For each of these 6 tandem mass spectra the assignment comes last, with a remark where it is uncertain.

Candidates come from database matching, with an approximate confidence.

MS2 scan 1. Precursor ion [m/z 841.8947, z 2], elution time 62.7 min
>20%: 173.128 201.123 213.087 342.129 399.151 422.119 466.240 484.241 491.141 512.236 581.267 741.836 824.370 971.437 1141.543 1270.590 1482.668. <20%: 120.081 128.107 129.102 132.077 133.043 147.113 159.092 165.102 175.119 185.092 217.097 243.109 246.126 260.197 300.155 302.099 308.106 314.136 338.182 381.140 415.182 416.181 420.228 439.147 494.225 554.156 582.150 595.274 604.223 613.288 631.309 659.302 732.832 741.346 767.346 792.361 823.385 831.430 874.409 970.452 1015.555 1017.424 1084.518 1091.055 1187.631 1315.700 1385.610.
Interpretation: VTPDEGLFGWN(deam)QYR [0.95]
Molecular formula: C77H107N19O24; Measured neutral mass: 1681.775 Da
Fragment annotation: {"120.081": "imm(F)", "159.092": "imm(W)", "173.128": "a_2", "175.119": "y_1", "185.092": "PD-CO internal", "201.123": "b_2", "213.087": "PD internal", "300.155": "EGL internal", "302.099": "DEG internal", "314.136": "TPD internal", "338.182": "y_2", "342.129": "PDE internal", "399.151": "PDEG internal", "415.182": "DEGL internal", "466.240": "y_3", "512.236": "PDEGL internal", "581.267": "y_4", "659.302": "PDEGLF internal", "732.832": "y_12-H2O^2+", "741.836": "y_12^2+", "767.346": "y_5", "792.361": "y_13^2+", "824.370": "y_6", "971.437": "y_7", "1084.518": "y_8", "1141.543": "y_9", "1270.590": "y_10", "1385.610": "y_11", "1482.668": "y_12"}

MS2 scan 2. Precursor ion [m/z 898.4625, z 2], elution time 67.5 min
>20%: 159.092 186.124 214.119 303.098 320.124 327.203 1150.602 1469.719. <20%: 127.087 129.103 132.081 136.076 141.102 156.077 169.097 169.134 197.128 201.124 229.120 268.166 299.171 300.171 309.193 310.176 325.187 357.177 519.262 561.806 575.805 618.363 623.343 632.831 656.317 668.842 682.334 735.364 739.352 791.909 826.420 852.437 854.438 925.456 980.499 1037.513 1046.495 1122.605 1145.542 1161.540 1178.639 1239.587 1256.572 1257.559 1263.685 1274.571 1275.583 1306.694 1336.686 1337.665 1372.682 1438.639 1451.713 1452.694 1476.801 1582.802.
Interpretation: NVLPVQGYHGIQGLWD [0.99]
Molecular formula: C83H122N22O23; Measured neutral mass: 1794.910 Da
Fragment annotation: {"136.076": "imm(Y)", "159.092": "imm(W)", "169.134": "PV-CO internal", "186.124": "a_2", "197.128": "PV internal", "214.119": "b_2", "299.171": "GIQ internal", "300.171": "LW internal", "309.193": "b_3-H2O", "310.176": "b_3-NH3", "320.124": "y_2", "325.187": "PVQ internal", "327.203": "b_3", "682.334": "PVQGYH internal", "735.364": "y_13^2+", "791.909": "y_14^2+", "854.438": "b_8-NH3", "925.456": "y_8", "1145.542": "y_10", "1178.639": "b_11", "1256.572": "y_11-NH3", "1306.694": "b_12", "1372.682": "y_12", "1451.713": "y_13-H2O", "1452.694": "y_13-NH3", "1469.719": "y_13", "1476.801": "b_14", "1582.802": "y_14"}

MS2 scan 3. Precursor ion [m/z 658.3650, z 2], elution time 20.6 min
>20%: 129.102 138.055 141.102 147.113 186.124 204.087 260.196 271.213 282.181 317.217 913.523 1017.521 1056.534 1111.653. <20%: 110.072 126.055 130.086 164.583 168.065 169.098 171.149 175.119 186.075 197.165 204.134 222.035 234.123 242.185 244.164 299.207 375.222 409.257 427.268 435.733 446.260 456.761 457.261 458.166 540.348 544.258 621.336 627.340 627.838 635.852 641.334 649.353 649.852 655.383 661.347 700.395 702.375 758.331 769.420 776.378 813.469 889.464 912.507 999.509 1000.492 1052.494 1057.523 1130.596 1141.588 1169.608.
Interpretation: (cam)-KIQIDNTADIK [0.75]; else K(cam)IQIDNTADIK [0.15]
Measured neutral mass: 1314.715 Da
Fragment annotation for the first candidate: {"129.102": "y_1-H2O", "130.086": "y_1-NH3", "147.113": "y_1", "186.124": "b_1", "242.185": "y_2-H2O", "260.196": "y_2", "271.213": "a_2", "282.181": "b_2-NH3", "299.207": "b_2", "375.222": "y_3", "409.257": "b_3-H2O", "427.268": "b_3", "435.733": "b_7^2+", "446.260": "y_4", "540.348": "b_4", "649.353": "prec-H2O^2+", "649.852": "prec-NH3^2+", "655.383": "b_5", "661.347": "y_6", "769.420": "b_6", "776.378": "y_7", "889.464": "y_8", "999.509": "y_9-H2O", "1000.492": "y_9-NH3", "1017.521": "y_9", "1056.534": "b_9", "1130.596": "y_10", "1169.608": "b_10"}

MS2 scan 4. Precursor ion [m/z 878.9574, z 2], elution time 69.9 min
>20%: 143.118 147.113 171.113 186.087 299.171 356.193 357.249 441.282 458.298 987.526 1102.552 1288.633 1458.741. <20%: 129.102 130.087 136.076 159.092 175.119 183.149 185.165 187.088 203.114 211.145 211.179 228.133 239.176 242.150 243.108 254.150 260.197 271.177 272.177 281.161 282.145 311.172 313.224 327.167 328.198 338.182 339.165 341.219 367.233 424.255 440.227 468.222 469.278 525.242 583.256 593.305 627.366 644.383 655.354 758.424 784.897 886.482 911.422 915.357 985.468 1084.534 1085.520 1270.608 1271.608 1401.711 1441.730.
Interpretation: GIQGLWDTQNWTPLK [0.99]
Molecular formula: C81H121N21O23; Measured neutral mass: 1755.900 Da
Fragment annotation: {"129.102": "y_1-H2O", "130.087": "y_1-NH3", "143.118": "a_2", "147.113": "y_1", "159.092": "imm(W)", "171.113": "b_2", "183.149": "PL-CO internal", "186.087": "QG internal", "211.145": "PL internal", "242.150": "IQ internal", "243.108": "QN internal", "260.197": "y_2", "271.177": "a_3", "281.161": "b_3-H2O", "282.145": "b_3-NH3", "299.171": "b_3", "328.198": "a_4", "338.182": "b_4-H2O", "339.165": "b_4-NH3", "356.193": "b_4", "357.249": "y_3", "441.282": "a_5", "458.298": "y_4", "469.278": "b_5", "627.366": "a_6", "644.383": "y_5", "655.354": "b_6", "758.424": "y_6", "784.897": "y_13-H2O^2+", "886.482": "y_7", "987.526": "y_8", "1084.534": "y_9-H2O", "1085.520": "y_9-NH3", "1102.552": "y_9", "1271.608": "y_10-NH3", "1288.633": "y_10", "1401.711": "y_11", "1458.741": "y_12"}

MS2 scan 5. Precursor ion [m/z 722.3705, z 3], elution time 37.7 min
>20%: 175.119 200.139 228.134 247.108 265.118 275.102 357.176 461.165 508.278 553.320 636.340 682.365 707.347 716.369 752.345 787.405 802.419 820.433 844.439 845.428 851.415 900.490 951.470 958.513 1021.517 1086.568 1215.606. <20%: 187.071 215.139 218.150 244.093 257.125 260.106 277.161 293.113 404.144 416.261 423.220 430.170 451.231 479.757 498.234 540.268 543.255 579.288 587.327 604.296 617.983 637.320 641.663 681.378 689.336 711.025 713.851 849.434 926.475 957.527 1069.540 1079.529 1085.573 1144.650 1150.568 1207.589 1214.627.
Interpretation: ELAHQQIMQQIYQ(deam)HQLR [0.99]
Molecular formula: C94H149N29O28S; Measured neutral mass: 2164.090 Da
Fragment annotation: {"175.119": "y_1", "215.139": "a_2", "257.125": "QQ internal", "260.106": "MQ internal", "265.118": "YQ(deam)-CO internal", "277.161": "y_4^2+", "293.113": "YQ(deam) internal", "416.261": "y_3", "423.220": "y_6^2+", "430.170": "YQ(deam)H internal", "451.231": "b_4", "479.757": "y_7^2+", "540.268": "b_9^2+", "543.255": "IYQ(deam)H internal", "553.320": "y_4", "579.288": "b_5", "604.296": "b_10^2+", "617.983": "y_14^3+", "641.663": "y_15^3+", "682.365": "y_5", "689.336": "b_6-H2O", "707.347": "b_6", "716.369": "prec-H2O^3+", "802.419": "b_7-H2O", "820.433": "b_7", "845.428": "y_6", "849.434": "y_13-NH3^2+", "926.475": "y_14^2+", "951.470": "b_8", "958.513": "y_7", "1069.540": "y_8-NH3", "1079.529": "b_9", "1086.568": "y_8", "1207.589": "b_10", "1214.627": "y_9"}

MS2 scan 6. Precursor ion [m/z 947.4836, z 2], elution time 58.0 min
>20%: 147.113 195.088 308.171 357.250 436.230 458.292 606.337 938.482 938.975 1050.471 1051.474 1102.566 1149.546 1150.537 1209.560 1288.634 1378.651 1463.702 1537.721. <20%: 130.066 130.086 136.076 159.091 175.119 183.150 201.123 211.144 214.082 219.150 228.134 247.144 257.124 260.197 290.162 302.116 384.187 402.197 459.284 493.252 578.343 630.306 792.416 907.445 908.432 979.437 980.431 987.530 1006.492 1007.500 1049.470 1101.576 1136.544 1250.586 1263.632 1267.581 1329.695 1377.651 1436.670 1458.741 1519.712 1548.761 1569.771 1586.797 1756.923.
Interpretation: HGIQGLWDTQNWTPLK [0.99]
Molecular formula: C87H128N24O24; Measured neutral mass: 1892.953 Da
Fragment annotation: {"130.086": "y_1-NH3", "147.113": "y_1", "159.091": "imm(W)", "183.150": "PL-CO internal", "195.088": "b_2", "211.144": "PL internal", "260.197": "y_2", "290.162": "b_3-H2O", "302.116": "WD internal", "308.171": "b_3", "357.250": "y_3", "436.230": "b_4", "458.292": "y_4", "493.252": "b_5", "578.343": "a_6", "606.337": "b_6", "792.416": "b_7", "907.445": "b_8", "938.482": "prec-H2O^2+", "938.975": "prec-NH3^2+", "987.530": "y_8", "1136.544": "b_10", "1250.586": "b_11", "1288.634": "y_10", "1436.670": "b_12", "1458.741": "y_12", "1519.712": "b_13-H2O", "1537.721": "b_13", "1569.771": "y_13-NH3", "1586.797": "y_13"}

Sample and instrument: The sample under study is from Psylliodes chrysocephalus. Protease for the digest: trypsin. Instrument: Q Exactive, HCD.